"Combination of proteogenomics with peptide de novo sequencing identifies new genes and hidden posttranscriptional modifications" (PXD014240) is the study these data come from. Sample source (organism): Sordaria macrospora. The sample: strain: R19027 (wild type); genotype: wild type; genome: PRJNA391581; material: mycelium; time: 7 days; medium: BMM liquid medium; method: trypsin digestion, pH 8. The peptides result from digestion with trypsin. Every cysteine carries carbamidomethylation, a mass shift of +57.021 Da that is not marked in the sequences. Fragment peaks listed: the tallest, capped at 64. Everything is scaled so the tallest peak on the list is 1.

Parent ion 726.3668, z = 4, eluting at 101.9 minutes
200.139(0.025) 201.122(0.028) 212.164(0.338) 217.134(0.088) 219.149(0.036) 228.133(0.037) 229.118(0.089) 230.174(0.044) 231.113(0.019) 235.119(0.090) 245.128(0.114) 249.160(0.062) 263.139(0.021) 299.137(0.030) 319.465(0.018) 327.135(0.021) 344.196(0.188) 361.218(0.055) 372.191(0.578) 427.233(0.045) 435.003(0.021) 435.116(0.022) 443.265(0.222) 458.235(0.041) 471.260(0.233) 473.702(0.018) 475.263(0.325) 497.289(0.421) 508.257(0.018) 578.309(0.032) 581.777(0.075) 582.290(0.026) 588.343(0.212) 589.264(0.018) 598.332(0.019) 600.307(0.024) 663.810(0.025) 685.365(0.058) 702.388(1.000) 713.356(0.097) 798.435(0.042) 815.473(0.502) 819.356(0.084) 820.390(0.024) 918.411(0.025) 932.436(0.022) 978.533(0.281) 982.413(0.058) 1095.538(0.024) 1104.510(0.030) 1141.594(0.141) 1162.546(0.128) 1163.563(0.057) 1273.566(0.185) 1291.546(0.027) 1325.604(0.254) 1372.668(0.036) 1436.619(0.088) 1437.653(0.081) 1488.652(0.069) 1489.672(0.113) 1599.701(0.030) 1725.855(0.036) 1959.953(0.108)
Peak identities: internal IN-CO = 200.139; internal VE-CO = 201.122; internal PF-CO = 217.134; internal IN = 228.133; internal VE = 229.118; a2 = 231.113; internal PH = 235.119; internal PF = 245.128; internal YY-CO = 299.137; internal YY = 327.135; a3 = 344.196; y3 = 361.218; b3 = 372.191; a4 = 443.265; y4-NH3 = 458.235; b4 = 471.260; y4 = 475.263; internal PFVPH = 578.309; b5-H2O = 582.290; y5 = 588.343; b5 = 600.307; y6-NH3 = 685.365; y6 = 702.388; y7 = 815.473; y8 = 978.533; y9 = 1141.594; y14 = 1725.855; y16 = 1959.953
Top hit: (pyro)-QFLVEPFVPHPQETEYYININSVR (secure)
Modifications: cyclisation to pyroglutamate on the N-terminus | Formula: C136H196N32O39 | Calculated monoisotopic mass: 2901.4337 Da | Precursor error: +1.5 ppm | Matched intensity: 63% | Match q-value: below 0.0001 | Residues the ladder does not order: Q1-L3, P6-V8, P9-H10, P11-E15, S22-R24